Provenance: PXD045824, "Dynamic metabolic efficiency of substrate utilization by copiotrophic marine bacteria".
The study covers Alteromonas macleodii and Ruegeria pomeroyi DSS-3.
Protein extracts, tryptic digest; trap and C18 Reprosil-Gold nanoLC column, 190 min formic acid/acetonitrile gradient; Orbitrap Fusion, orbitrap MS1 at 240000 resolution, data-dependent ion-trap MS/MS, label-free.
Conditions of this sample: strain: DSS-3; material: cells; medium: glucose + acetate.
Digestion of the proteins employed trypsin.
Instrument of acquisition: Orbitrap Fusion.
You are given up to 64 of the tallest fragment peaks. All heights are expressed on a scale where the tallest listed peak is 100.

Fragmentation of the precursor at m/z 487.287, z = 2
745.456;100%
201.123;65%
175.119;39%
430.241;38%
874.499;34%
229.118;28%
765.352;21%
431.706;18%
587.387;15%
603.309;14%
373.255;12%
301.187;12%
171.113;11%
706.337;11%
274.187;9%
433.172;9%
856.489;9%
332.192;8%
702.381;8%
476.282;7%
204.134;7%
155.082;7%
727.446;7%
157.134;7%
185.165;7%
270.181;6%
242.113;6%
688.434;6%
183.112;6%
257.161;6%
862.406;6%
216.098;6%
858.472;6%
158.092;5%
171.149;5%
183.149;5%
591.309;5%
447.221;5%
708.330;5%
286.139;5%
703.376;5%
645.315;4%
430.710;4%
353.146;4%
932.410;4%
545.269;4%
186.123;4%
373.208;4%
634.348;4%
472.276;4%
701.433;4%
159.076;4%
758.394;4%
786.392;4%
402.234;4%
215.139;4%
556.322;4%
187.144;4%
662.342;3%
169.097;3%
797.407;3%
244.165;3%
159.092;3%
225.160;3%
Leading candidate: VEGTTLVVR
Conf.: confident
Lower-ranked matches: none
Mods: none
Molecular formula: C42H76N12O14
Explained intensity: 52%
Bonds covered: 7 of 8
Source protein: TsaA-like domain-containing protein (SPO2982, Q5LP68)
Organism: Ruegeria pomeroyi
Residues the ladder does not order: T5-L6
Marked peaks: y1-NH3 (158.092); int GT (159.076); y1 (175.119); int TL-CO (187.144); a2 (201.123); int TL (215.139); b2 (229.118); y2-NH3 (257.161); y2 (274.187); b3 (286.139); int GTTL (373.208); y3 (373.255); y5 (587.387); y6 (688.434); y7-H2O (727.446); y7 (745.456); y8-H2O (856.489); y8 (874.499)